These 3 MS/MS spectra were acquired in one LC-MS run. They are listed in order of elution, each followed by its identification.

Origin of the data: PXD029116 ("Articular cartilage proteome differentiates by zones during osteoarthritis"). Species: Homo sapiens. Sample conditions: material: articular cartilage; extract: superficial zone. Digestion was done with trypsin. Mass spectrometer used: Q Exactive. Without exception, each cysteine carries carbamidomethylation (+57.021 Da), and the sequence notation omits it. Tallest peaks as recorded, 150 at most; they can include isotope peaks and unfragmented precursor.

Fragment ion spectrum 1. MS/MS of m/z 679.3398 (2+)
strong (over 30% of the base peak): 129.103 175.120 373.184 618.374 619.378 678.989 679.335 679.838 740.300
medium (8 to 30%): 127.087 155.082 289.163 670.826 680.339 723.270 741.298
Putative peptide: RTDHDDPAFKR 0.90
Precursor mass error: +8.5 ppm
Assigned peaks: 175.12 [y1+], 618.37 [y5+], 373.18 [b3+], 740.30 [b6+], 723.27 [b6-NH3+], 670.83 [p-NH3++], 679.34 [p++], 619.38 [y5+ M+1], 679.84 [p++ M+1], 680.34 [p++ M+2], 741.30 [b6+ M+1]

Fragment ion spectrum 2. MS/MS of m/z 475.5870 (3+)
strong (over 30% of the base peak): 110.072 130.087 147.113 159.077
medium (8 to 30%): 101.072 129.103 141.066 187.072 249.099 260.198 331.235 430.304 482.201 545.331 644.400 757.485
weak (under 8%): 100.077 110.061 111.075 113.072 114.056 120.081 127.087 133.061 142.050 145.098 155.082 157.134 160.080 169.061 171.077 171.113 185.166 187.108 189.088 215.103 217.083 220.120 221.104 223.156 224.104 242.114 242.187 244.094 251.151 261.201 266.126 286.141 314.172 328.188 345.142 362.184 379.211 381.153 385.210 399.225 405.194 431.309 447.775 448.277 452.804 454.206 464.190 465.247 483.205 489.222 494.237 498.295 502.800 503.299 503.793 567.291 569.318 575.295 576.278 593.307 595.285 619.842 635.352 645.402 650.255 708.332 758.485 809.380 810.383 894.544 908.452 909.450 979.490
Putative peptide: DATDQHIVDVALK 0.99
Precursor mass error: +5.9 ppm
Assigned peaks: 147.11 [y1+], 260.20 [y2+], 331.24 [y3+], 430.30 [y4+], 545.33 [y5+], 644.40 [y6+], 757.49 [y7+], 894.54 [y8+], 447.78 [y8++], 569.32 [y10++], 619.84 [y11++], 187.07 [b2+], 129.10 [y1-H2O+], 130.09 [y1-NH3+], 242.19 [y2-H2O+], 502.80 [y9-H2O++], 169.06 [b2-H2O+], 650.26 [b6-H2O+], 489.22 [b9-H2O++], 159.08 [a2+], 171.11 [int VA], 187.11 [int VD-CO], 189.09 [int TD-CO], 215.10 [int VD], 217.08 [int TD], 223.16 [int HI-CO], 244.09 [int DQ], 251.15 [int HI], 266.13 [int QH], 286.14 [int DVA], 314.17 [int VDV], 328.19 [int IVD], 345.14 [int TDQ], 379.21 [int QHI], 381.15 [int DQH], 385.21 [int VDVA], 399.23 [int DVAL], 465.25 [int HIVD], 482.20 [int TDQH], 494.24 [int DQHI], 101.07 [Imm-Q], 110.07 [Imm-H], 111.08 [Imm-H M+1], 160.08 [a2+ M+1], 261.20 [y2+ M+1], 431.31 [y4+ M+1], 448.28 [y8++ M+1], 483.21 [int TDQH M+1], 503.30 [y9-H2O++ M+1], 645.40 [y6+ M+1], 758.49 [y7+ M+1]

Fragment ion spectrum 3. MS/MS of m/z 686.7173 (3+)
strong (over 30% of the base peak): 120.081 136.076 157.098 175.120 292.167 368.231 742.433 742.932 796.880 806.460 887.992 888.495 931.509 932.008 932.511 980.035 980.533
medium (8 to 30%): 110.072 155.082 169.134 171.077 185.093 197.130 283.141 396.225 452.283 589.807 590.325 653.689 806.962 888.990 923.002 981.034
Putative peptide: VPSYQALLRGVFHQTVSR 0.90
Precursor mass error: +6.3 ppm
Assigned peaks: 175.12 [y1+], 590.33 [y5+], 742.43 [y13++], 806.46 [y14++], 887.99 [y15++], 931.51 [y16++], 980.04 [y17++], 653.69 [y17+++], 197.13 [b2+], 923.00 [y16-NH3++], 169.13 [a2+], 157.10 [int GV], 185.09 [int PS], 110.07 [Imm-H], 120.08 [Imm-F], 136.08 [Imm-Y], 742.93 [y13++ M+1], 806.96 [y14++ M+1], 888.50 [y15++ M+1], 888.99 [y15++ M+2], 932.01 [y16++ M+1], 932.51 [y16++ M+2], 980.53 [y17++ M+1], 981.03 [y17++ M+2]